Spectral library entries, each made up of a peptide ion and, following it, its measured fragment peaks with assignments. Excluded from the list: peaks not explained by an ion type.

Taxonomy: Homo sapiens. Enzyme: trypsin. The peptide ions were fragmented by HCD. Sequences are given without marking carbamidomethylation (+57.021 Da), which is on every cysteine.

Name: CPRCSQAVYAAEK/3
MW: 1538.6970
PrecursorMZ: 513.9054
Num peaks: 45
101.071 14 imm Q
102.054 8 imm E
129.102 19 y_1-H2O
130.086 16 y_1-NH3
133.043 31 a_1
136.076 46 imm Y
143.117 8 int. AV-CO
147.113 31 y_1
171.112 6 int. AV
207.111 5 int. YA-CO
235.108 15 int. YA
258.145 16 y_2-H2O
272.124 6 int. AAE
276.155 23 y_2
287.616 11 b_4^2+
291.150 6 y_5^2+
306.144 13 int. YAA
331.131 16 b_5^2+
334.177 13 int. AVY
347.193 33 y_3
386.153 20 b_6-H2O^2+
395.160 40 b_6^2+
405.209 7 int. AVYA
418.230 47 y_4
422.167 10 b_7-NH3^2+
430.678 22 b_7^2+
435.187 8 int. YAAE
480.214 7 b_8^2+
507.907 8 prec-H2O^3+
508.230 14 prec-NH3^3+
574.223 5 b_4
581.292 100 y_5
643.246 5 b_5-H2O
661.255 25 b_5
680.361 40 y_6
681.828 18 y_12-NH3^2+
690.339 18 y_12^2+
751.397 45 y_7
789.311 24 b_6
832.351 13 a_7
843.322 12 b_7-NH3
860.346 40 b_7
931.423 5 a_8
942.387 8 b_8-NH3
959.409 13 b_8
Assignment confidence: 0.99

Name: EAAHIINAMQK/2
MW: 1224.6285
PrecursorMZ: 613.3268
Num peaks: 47
110.073 34 imm H
129.104 26 y_1-H2O
130.087 13 y_1-NH3
147.114 22 y_1
173.094 12 a_2
181.110 4 int. AH-CO
183.078 3 b_2-H2O
201.088 13 b_2
209.105 17 int. AH
223.157 10 int. HI-CO
251.152 11 int. HI
257.163 20 y_2-H2O
258.147 36 y_2-NH3
260.107 7 int. MQ
275.173 21 y_2
299.174 8 int. INA
322.190 8 int. AHI
381.191 20 a_4
391.175 34 b_4-H2O
406.216 12 y_3
409.187 51 b_4
469.256 3 y_8-NH3^2+
477.251 14 y_4
477.767 64 y_8^2+
494.277 18 a_5
504.261 21 b_5-H2O
513.285 23 y_9^2+
522.271 43 b_5
548.804 8 y_10^2+
574.269 4 y_5-NH3
591.298 28 y_5
604.322 100 prec-H2O^2+
617.347 13 b_6-H2O
635.358 14 b_6
687.355 8 y_6-NH3
704.382 89 y_6
731.389 14 b_7-H2O
749.401 16 b_7
800.438 6 y_7-NH3
802.426 32 b_8-H2O
817.468 73 y_7
820.438 47 b_8
933.477 14 b_9-H2O
951.485 27 b_9
954.534 20 y_8
1025.556 7 y_9
1079.544 8 b_10
Assignment confidence: 0.99